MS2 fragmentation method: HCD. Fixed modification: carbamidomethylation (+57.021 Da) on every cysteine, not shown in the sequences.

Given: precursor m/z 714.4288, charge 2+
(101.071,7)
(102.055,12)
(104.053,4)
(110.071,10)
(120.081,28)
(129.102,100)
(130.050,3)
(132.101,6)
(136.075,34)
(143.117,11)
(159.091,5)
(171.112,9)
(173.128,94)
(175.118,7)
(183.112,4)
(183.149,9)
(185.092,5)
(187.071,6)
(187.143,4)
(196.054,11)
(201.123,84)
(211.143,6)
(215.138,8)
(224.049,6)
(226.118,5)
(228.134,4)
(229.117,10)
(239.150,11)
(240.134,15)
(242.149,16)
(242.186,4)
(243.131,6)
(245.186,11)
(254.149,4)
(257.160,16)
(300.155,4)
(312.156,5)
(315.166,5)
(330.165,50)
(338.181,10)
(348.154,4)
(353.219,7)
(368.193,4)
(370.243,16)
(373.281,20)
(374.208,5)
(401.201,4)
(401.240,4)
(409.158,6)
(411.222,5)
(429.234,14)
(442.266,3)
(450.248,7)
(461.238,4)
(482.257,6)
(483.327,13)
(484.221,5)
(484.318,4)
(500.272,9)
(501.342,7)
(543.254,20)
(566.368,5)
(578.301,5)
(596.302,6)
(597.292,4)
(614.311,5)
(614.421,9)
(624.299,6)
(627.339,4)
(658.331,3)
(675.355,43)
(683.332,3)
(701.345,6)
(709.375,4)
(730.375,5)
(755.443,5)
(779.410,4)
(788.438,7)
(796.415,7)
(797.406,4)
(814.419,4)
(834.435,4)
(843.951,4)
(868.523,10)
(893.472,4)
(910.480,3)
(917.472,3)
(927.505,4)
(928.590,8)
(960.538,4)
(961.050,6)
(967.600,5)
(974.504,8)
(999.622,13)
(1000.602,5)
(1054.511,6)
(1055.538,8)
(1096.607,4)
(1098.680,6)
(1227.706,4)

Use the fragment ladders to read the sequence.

The precursor, m/z 714.4288 with charge state 2+, has neutral mass 1426.843 Da.

The y series goes from the C-terminus, and its starting value is water plus a proton (19.018):
y1 132.101: +113.083 = L/I
y2 245.186: +113.085 = L/I
y3 373.281: +128.095 = K
y4 501.342: +128.061 = Q
y5 614.421: +113.079 = L/I
y ion 928.590: +314.169 = possibly K + W
y ion 999.622: +71.032 = A
y ion 1098.680: +99.058 = V
y ion 1227.706: +129.026 = E
Delta (MH+ - last y): 200.14 = an unresolved gap

From the N-terminus, the b series, with one proton (1.007) as its origin:
b2 201.123: +200.116 = possibly L/I + S, or T + V
b3 330.165: +129.042 = E
b4 429.234: +99.069 = V
b5 500.272: +71.038 = A
b6 614.311: +114.039 = N
b7 701.345: +87.034 = S
b8 814.419: +113.074 = L/I
b9 927.505: +113.086 = L/I

Reading, N- to C-terminus: [gap 200.116]EVANSLLQKLL (unresolved stretches are given as masses). Leu and Ile weigh the same, so both are written L.

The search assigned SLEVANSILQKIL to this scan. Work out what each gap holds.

200.116 Da is SL, whose residues add up to 200.116.
Whole peptide: calculated 1426.840 Da, measured 1426.843.

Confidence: high
Peak identities:
immonium Q	101.071
immonium E	102.055
y1	132.101
a2	173.128
b2-H2O	183.112
b2	201.123
y2	245.186
internal-EVA	300.155
b3-H2O	312.156
internal-NSI	315.166
b3	330.165
internal-LQK	370.243
y3	373.281
a4	401.240
b4-H2O	411.222
b4	429.234
internal-SILQ	442.266
b5-H2O	482.257
y4-H2O	483.327
y4-NH3	484.318
b5	500.272
y4	501.342
b6-H2O	596.302
b6-NH3	597.292
b6	614.311
y5	614.421
b7-H2O	683.332
b7	701.345
b8-H2O	796.415
b8-NH3	797.406
b8	814.419
b9-NH3	910.480
b9	927.505
y8	928.590
y9	999.622
y10	1098.680
y11	1227.706